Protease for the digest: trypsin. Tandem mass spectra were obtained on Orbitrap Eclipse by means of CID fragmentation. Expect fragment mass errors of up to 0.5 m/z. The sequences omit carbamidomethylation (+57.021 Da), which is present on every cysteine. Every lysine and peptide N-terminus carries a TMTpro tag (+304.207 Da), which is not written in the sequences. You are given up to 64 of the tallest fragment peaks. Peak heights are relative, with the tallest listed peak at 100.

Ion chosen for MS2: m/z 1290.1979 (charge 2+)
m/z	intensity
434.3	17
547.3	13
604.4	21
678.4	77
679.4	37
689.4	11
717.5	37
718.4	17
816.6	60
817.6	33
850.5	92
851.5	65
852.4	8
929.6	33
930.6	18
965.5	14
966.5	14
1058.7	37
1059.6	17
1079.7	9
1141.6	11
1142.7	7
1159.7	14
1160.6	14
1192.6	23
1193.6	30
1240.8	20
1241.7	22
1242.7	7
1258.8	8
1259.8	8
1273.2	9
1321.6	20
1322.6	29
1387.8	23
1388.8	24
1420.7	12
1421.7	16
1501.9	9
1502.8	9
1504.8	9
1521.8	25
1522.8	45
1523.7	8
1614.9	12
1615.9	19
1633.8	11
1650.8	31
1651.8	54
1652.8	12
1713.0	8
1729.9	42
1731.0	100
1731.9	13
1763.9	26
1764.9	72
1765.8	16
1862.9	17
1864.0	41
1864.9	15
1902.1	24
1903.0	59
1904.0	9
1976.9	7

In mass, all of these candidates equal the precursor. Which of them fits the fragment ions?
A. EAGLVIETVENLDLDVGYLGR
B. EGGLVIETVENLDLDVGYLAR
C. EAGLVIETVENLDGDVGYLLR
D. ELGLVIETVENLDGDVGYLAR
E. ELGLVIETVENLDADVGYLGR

It is D, ELGLVIETVENLDGDVGYLAR. Per candidate, the matched b and y ions number 1 for A, 4 for B, 1 for C, 24 for D and 22 for E.

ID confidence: high
Peak assignments:
y6+ 678.4
y8+ 850.5
y9+ 965.5
y11+ 1192.6
y12+ 1321.6
y13+ 1420.7
y14+ 1521.8
y15+ 1650.8
y16+ 1763.9
y17+ 1862.9
b1+ 434.3
b2+ 547.3
b3+ 604.4
b4+ 717.5
b5+ 816.6
b6+ 929.6
b7+ 1058.7
b8+ 1159.7
b9+ 1258.8
b10+ 1387.8
b11+ 1501.9
b12+ 1614.9
b13+ 1729.9
b15+ 1902.1
y14-NH3+ 1504.8
y15-NH3+ 1633.8
b8-H2O+ 1141.6
b9-H2O+ 1240.8
b9-NH3+ 1241.7
b13-NH3+ 1713.0
a4+ 689.4
y6+ 13C 679.4
b4+ 13C 718.4
b5+ 13C 817.6
b6+ 13C 930.6
b7+ 13C 1059.6
b9-NH3+ 13C 1242.7
b9+ 13C 1259.8
b10+ 13C 1388.8
b11+ 13C 1502.8